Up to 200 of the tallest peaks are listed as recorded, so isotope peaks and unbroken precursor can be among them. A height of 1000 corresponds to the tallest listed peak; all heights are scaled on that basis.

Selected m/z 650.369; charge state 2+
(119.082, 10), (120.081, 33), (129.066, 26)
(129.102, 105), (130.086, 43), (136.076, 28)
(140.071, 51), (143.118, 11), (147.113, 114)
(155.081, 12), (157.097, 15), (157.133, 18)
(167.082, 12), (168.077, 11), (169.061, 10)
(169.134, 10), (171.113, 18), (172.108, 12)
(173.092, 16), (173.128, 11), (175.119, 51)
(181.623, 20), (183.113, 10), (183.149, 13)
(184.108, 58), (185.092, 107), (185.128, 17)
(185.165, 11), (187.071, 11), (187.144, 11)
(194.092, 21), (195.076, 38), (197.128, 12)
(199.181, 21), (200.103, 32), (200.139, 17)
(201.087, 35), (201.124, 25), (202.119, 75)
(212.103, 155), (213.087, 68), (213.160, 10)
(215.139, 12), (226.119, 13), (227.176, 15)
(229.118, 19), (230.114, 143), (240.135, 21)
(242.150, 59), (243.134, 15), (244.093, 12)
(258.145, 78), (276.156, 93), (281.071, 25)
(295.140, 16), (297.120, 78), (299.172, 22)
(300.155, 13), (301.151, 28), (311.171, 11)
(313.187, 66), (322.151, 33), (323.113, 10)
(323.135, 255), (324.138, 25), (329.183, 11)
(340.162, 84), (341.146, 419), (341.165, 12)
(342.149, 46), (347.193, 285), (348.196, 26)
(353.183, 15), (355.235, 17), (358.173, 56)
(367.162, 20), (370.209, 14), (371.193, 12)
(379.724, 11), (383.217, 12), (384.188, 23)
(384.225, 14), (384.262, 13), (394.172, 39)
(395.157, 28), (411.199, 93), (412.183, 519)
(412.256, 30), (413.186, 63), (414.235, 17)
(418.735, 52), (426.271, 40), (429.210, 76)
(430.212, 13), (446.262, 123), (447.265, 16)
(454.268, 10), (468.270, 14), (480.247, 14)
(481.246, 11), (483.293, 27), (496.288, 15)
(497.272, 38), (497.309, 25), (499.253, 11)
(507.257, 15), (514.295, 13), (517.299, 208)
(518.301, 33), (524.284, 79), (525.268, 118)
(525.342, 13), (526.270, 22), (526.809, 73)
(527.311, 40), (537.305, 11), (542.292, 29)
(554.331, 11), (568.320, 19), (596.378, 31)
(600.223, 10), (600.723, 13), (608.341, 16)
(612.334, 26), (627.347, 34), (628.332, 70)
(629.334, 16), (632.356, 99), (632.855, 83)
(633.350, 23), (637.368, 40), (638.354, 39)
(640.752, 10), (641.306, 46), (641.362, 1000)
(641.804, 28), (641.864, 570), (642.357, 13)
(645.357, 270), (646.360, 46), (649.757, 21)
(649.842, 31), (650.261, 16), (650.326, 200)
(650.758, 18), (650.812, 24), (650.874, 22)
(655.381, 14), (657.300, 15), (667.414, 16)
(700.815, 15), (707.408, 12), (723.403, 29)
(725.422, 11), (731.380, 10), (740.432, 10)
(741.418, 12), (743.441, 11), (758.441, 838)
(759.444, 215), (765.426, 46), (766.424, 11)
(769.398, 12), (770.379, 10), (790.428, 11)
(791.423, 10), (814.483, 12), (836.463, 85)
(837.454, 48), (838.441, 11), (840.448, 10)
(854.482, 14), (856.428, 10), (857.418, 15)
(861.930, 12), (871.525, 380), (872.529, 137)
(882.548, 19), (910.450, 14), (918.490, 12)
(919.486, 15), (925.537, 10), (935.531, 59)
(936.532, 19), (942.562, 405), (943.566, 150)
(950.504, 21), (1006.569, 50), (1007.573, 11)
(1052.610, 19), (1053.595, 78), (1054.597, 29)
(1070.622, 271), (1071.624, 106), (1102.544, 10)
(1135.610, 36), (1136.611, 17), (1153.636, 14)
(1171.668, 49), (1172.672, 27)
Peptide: QTQAILQAVAEK, probability 99%
Mods: none | Elemental formula: C56H98N16O19 | Calculated monoisotopic mass: 1298.7194 Da | Intensity explained: 77% | Backbone bonds with an ion: 11 of 11 | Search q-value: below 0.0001 | Protein match: A kinase anchor protein 12 (Akap12, A0A8C2MXL0) | Measured neutral mass: 1298.723 Da | Residues whose order the peaks leave open: none
Fragment assignments: {"129.102": "y1-H2O+", "130.086": "y1-NH3+", "143.118": "int AV-CO", "147.113": "y1+", "157.133": "int AI-CO", "171.113": "int AV", "172.108": "int QA-CO", "173.092": "int AE-CO", "185.128": "int AI", "199.181": "int IL-CO", "200.103": "int QA", "201.087": "int AE", "202.119": "a2+", "212.103": "b2-H2O+", "213.087": "b2-NH3+", "227.176": "int IL", "230.114": "b2+", "242.150": "int LQ", "258.145": "y2-H2O+", "276.156": "y2+", "299.172": "int QAV", "300.155": "int VAE", "301.151": "int TQA", "313.187": "int QAI", "329.183": "y3-H2O+", "340.162": "b3-H2O+", "341.146": "b3-NH3+", "341.165": "b3-H2O+ isotope", "342.149": "b3-NH3+ isotope", "347.193": "y3+", "348.196": "y3+ isotope", "355.235": "int ILQ", "358.173": "b3+", "370.209": "int QAVA", "371.193": "int AVAE", "379.724": "y7++", "411.199": "b4-H2O+", "412.183": "b4-NH3+", "412.256": "int LQAV", "413.186": "b4-NH3+ isotope", "414.235": "int TQAI", "426.271": "int QAIL", "429.210": "b4+", "430.212": "b4+ isotope", "446.262": "y4+", "447.265": "y4+ isotope", "514.295": "a5+", "517.299": "y5+", "518.301": "y5+ isotope", "524.284": "b5-H2O+", "525.268": "b5-NH3+", "526.270": "b5-NH3+ isotope", "526.809": "y10-H2O++", "527.311": "y10-H2O++ isotope", "542.292": "b5+", "627.347": "y6-H2O+", "628.332": "y6-NH3+", "629.334": "y6-NH3+ isotope", "637.368": "b6-H2O+", "638.354": "b6-NH3+", "641.362": "precursor-H2O++", "641.864": "precursor-H2O++ isotope", "645.357": "y6+", "646.360": "y6+ isotope", "655.381": "b6+", "740.432": "y7-H2O+", "741.418": "y7-NH3+", "758.441": "y7+", "759.444": "y7+ isotope", "765.426": "b7-H2O+", "766.424": "b7-H2O+ isotope", "836.463": "b8-H2O+", "837.454": "b8-NH3+", "871.525": "y8+", "872.529": "y8+ isotope", "925.537": "y9-NH3+", "935.531": "b9-H2O+", "936.532": "b9-H2O+ isotope", "942.562": "y9+", "943.566": "y9+ isotope", "1006.569": "b10-H2O+", "1007.573": "b10-H2O+ isotope", "1052.610": "y10-H2O+", "1053.595": "y10-NH3+", "1054.597": "y10-NH3+ isotope", "1070.622": "y10+", "1071.624": "y10+ isotope", "1135.610": "b11-H2O+", "1136.611": "b11-H2O+ isotope", "1171.668": "y11+", "1172.672": "y11+ isotope"}

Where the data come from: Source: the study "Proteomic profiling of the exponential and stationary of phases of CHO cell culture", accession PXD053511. The biological source of the sample is Cricetulus griseus. Proteins were digested with trypsin. Instrument and fragmentation method: Orbitrap Eclipse, HCD.